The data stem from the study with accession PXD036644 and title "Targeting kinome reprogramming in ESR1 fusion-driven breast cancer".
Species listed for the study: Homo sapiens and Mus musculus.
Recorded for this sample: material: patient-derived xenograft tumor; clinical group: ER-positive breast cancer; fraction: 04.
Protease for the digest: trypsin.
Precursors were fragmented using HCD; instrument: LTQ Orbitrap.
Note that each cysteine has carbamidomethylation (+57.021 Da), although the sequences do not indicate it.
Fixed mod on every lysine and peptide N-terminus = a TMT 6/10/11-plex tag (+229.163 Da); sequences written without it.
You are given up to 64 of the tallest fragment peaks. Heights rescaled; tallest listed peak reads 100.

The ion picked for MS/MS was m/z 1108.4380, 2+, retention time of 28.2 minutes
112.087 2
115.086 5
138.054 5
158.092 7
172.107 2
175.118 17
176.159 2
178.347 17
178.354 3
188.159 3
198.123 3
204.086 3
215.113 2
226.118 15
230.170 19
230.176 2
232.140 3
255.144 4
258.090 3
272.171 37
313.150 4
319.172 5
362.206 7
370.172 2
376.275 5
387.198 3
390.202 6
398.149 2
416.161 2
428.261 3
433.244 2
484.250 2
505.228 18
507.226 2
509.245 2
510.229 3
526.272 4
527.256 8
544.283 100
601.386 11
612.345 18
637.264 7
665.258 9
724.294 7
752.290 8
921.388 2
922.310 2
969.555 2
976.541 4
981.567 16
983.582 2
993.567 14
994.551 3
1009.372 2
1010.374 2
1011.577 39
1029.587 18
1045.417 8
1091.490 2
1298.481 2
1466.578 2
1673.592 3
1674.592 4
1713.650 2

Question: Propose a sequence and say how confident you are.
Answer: {"CDCSPCGTETCDPQSGR": "99%"}

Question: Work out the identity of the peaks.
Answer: 175.118 -> y(1), 232.140 -> y(2), 319.172 -> y(3), 544.283 -> y(5), 390.202 -> b(1), 505.228 -> b(2), 665.258 -> b(3), 752.290 -> b(4), 1009.372 -> b(6), 158.092 -> y(1)-NH3, 215.113 -> y(2)-NH3, 526.272 -> y(5)-H2O, 527.256 -> y(5)-NH3, 362.206 -> a(1), 637.264 -> a(3), 724.294 -> a(4), 198.123 -> internal PQ-CO, 226.118 -> internal PQ, 258.090 -> internal PC, 313.150 -> internal PQS, 370.172 -> internal PQSG, 416.161 -> internal PCGT, 112.087 -> R-NH3 immonium, 230.170 -> cleaved tag, 1010.374 -> b(6) isotope

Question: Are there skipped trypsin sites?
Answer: It has none.